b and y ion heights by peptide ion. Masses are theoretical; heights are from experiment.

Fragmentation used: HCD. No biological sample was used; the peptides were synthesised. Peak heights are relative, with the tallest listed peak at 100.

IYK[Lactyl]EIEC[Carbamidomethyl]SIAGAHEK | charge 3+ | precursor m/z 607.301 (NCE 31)
(147.113,16) <y1>
(242.629,2) <y4²⁺>
(271.140,9) <y5²⁺>
(276.155,18) <y2>
(277.155,16) <b2>
(303.660,7) <b4²⁺>
(306.659,8) <y6²⁺>
(360.202,5) <b5²⁺>
(413.214,27) <y3>
(424.724,4) <b6²⁺>
(477.271,34) <b3>
(484.251,17) <y4>
(486.732,7) <y9²⁺>
(504.739,1) <b7²⁺>
(541.273,56) <y5>
(606.313,34) <b4>
(607.795,5) <y11²⁺>
(612.310,100) <y6>
(719.397,13) <b5>
(725.394,20) <y7>
(772.375,2) <y13²⁺>
(812.426,29) <y8>
(848.440,5) <b6>

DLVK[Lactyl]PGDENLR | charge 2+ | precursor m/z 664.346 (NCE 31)
(175.119,28) <y1>
(229.118,35) <b2>
(288.203,66) <y2>
(328.187,12) <b3>
(400.698,3) <y7²⁺>
(402.246,5) <y3>
(500.757,11) <y8²⁺>
(520.748,1) <b9²⁺>
(528.303,8) <b4>
(531.289,3) <y4>
(550.291,3) <y9²⁺>
(625.356,1) <b5>
(646.315,1) <y5>
(703.337,8) <y6>
(800.390,100) <y7>
(1000.506,16) <y8>
(1040.490,1) <b9>
(1099.574,2) <y9>

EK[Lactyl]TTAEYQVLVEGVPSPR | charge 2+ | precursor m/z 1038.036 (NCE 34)
(175.119,28) <y1>
(272.172,13) <y2>
(330.166,31) <b2>
(359.204,3) <y3>
(431.214,19) <b3>
(456.257,100) <y4>
(555.325,8) <y5>
(603.298,5) <b5>
(612.346,67) <y6>
(741.389,55) <y7>
(840.457,46) <y8>
(895.404,4) <b7>
(953.541,78) <y9>
(1052.610,47) <y10>
(1122.531,4) <b9>
(1180.668,60) <y11>
(1343.732,88) <y12>
(1472.774,56) <y13>
(1543.812,37) <y14>
(1644.859,23) <y15>
(1745.907,33) <y16>

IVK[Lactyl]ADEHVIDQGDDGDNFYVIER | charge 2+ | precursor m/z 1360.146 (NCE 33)
(175.119,43) <y1>
(304.162,18) <y2>
(413.276,37) <b3>
(417.246,35) <y3>
(516.314,23) <y4>
(865.441,100) <b7>
(940.489,71) <y7>
(964.510,79) <b8>
(996.458,24) <y17²⁺>
(1077.594,24) <b9>
(1112.537,83) <y9>
(1192.621,39) <b10>
(1227.564,49) <y10>
(1399.612,36) <y12>
(1527.671,28) <y13>
(1607.755,15) <b14>
(1642.698,63) <y14>
(1755.782,55) <y15>
(1991.909,18) <y17>

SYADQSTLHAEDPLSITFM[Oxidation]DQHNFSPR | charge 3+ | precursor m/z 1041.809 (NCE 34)
(175.119,100) <y1>
(251.103,31) <b2>
(272.172,37) <y2>
(620.315,45) <y5>
(757.374,26) <y6>
(885.433,46) <y7>
(1000.460,40) <y8>
(1294.563,30) <y10>
(1318.555,61) <b12>
(1395.611,25) <y11>

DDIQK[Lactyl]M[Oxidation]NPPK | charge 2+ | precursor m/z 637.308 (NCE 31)
(147.113,16) <y1>
(231.061,19) <b2>
(244.166,35) <y2>
(341.218,100) <y3>
(344.145,15) <b3>
(401.710,1) <y6²⁺>
(455.261,14) <y4>
(465.739,11) <y7²⁺>
(467.203,1) <b7²⁺>
(472.204,4) <b4>
(515.729,1) <b8²⁺>
(522.281,5) <y8²⁺>
(602.297,27) <y5>
(672.320,6) <b5>
(802.413,45) <y6>
(819.355,3) <b6>
(930.471,30) <y7>
(933.398,4) <b7>
(1043.555,3) <y8>

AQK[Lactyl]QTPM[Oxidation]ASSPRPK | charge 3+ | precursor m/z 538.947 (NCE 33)
(147.113,10) <y1>
(200.103,46) <b2>
(244.166,24) <y2>
(249.163,8) <y4²⁺>
(292.679,6) <y5²⁺>
(315.166,7) <b5²⁺>
(336.195,4) <y6²⁺>
(363.693,5) <b6²⁺>
(371.714,3) <y7²⁺>
(400.219,31) <b3>
(437.210,6) <b7²⁺>
(445.232,6) <y8²⁺>
(493.758,89) <y9²⁺>
(497.319,49) <y4>
(528.278,9) <b4>
(544.282,28) <y10²⁺>
(584.352,52) <y5>
(629.325,33) <b5>
(671.383,77) <y6>
(708.369,26) <y12²⁺>
(742.421,100) <y7>
(873.413,4) <b7>
(889.456,21) <y8>
(986.509,45) <y9>
(1087.556,16) <y10>

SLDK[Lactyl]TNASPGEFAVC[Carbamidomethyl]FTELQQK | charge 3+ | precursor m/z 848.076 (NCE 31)
(147.113,48) <y1>
(201.123,35) <b2>
(275.171,35) <y2>
(316.150,26) <b3>
(403.230,37) <y3>
(445.217,3) <b8²⁺>
(516.266,9) <b4>
(516.314,63) <y4>
(586.775,12) <b11²⁺>
(617.314,18) <b5>
(645.357,50) <y5>
(660.309,18) <b12²⁺>
(731.357,16) <b6>
(745.362,2) <b14²⁺>
(746.404,64) <y6>
(778.874,8) <y13²⁺>
(802.394,37) <b7>
(889.426,63) <b8>
(893.473,100) <y7>
(1013.957,1) <b18²⁺>
(1013.981,3) <y18²⁺>
(1053.503,4) <y8>
(1172.543,35) <b11>
(1223.609,10) <y10>
(1319.611,6) <b12>

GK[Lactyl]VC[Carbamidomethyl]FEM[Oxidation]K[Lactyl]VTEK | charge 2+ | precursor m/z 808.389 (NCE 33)
(147.113,18) <y1>
(258.145,100) <b2>
(276.155,5) <y2>
(357.213,21) <b3>
(377.203,19) <y3>
(476.271,8) <y4>
(676.388,7) <y5>
(793.355,2) <b6>
(823.423,8) <y6>
(940.390,5) <b7>
(952.466,12) <y7>
(1099.534,18) <y8>

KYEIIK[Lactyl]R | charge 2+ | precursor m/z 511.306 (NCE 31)
(175.119,32) <y1>
(292.166,25) <b2>
(301.205,1) <y4²⁺>
(375.235,11) <y2>
(421.208,8) <b3>
(424.250,1) <b6²⁺>
(488.319,22) <y3>
(534.292,3) <b4>
(601.403,36) <y4>
(647.376,3) <b5>
(730.446,98) <y5>
(847.492,1) <b6>
(893.509,100) <y6>

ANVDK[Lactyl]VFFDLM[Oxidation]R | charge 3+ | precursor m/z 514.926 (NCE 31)
(175.119,30) <y1>
(186.087,63) <b2>
(218.123,1) <y3²⁺>
(275.636,4) <y4²⁺>
(285.156,18) <b3>
(300.653,8) <b5²⁺>
(322.154,12) <y2>
(349.171,17) <y5²⁺>
(400.183,19) <b4>
(422.705,7) <y6²⁺>
(435.238,53) <y3>
(550.265,100) <y4>
(572.297,5) <y8²⁺>
(600.299,63) <b5>
(611.311,6) <b10²⁺>
(697.334,99) <y5>
(699.367,50) <b6>
(844.402,48) <y6>
(846.436,19) <b7>
(943.471,6) <y7>
(993.504,1) <b8>

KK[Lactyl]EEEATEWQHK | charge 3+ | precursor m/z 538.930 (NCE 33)
(147.113,93) <y1>
(284.172,72) <y2>
(299.658,10) <y4²⁺>
(329.218,25) <b2>
(358.677,12) <b5²⁺>
(364.180,8) <y5²⁺>
(394.195,4) <b6²⁺>
(412.230,25) <y3>
(414.704,29) <y6²⁺>
(444.719,8) <b7²⁺>
(450.222,10) <y7²⁺>
(458.261,23) <b3>
(509.240,58) <b8²⁺>
(587.304,54) <b4>
(598.310,100) <y4>
(716.346,90) <b5>
(727.352,79) <y5>
(734.839,5) <b11²⁺>
(743.844,9) <y11²⁺>
(787.383,61) <b6>
(828.400,74) <y6>
(888.431,21) <b7>
(899.437,22) <y7>
(1017.474,20) <b8>
(1028.480,5) <y8>
(1157.522,4) <y9>

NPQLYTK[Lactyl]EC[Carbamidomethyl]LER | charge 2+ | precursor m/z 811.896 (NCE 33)
(175.119,100) <y1>
(212.103,35) <b2>
(304.162,9) <y2>
(340.162,89) <b3>
(417.246,8) <y3>
(453.246,28) <b4>

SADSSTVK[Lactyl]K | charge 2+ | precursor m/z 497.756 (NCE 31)
(147.113,80) <y1>
(159.076,100) <b2>
(274.103,29) <b3>
(274.176,7) <y4²⁺>
(347.229,42) <y2>
(361.208,6) <y6²⁺>
(446.297,19) <y3>
(547.345,16) <y4>
(634.377,30) <y5>
(648.284,5) <b7>
(721.409,51) <y6>
(836.436,90) <y7>
(907.473,1) <y8>